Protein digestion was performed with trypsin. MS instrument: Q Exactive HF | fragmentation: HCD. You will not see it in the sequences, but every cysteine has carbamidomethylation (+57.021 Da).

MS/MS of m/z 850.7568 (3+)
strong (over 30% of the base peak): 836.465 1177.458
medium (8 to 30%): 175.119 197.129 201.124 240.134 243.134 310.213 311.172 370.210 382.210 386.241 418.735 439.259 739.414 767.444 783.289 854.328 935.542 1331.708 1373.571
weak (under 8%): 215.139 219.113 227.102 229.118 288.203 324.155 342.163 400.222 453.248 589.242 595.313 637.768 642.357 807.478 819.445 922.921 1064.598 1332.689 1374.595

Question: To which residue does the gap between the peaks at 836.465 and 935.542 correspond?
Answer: The residue matching the gap of 99.077 is valine (V), residue mass 99.068.

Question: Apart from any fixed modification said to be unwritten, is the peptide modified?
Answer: Yes. Modification list: acetylation on the N-terminus.

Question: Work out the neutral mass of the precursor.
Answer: The m/z less the proton mass (1.00728), all multiplied by 3, is 2549.249 Da.

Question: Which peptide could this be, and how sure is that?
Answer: (ac)-ADSNDTHAPPEPVLEVPPPQEIR
Probability correct: 99%

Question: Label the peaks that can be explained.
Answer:
175.12  y1
197.13  int PV
201.12  int EV-CO
215.14  int LE-CO
227.10  int PE
229.12  int EV
243.13  int LE
288.20  y2
310.21  int PVL
324.16  int PPE
370.21  y6^2
400.22  y3-NH3
418.74  y7^2
589.24  b11^2
637.77  b12^2
642.36  y5
739.41  y6
783.29  b7
819.45  y7-NH3
836.47  y7
854.33  b8
935.54  y8

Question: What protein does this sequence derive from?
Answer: Spectrin alpha chain (spc-1, Q21408, Caenorhabditis elegans), residues 2 to 24.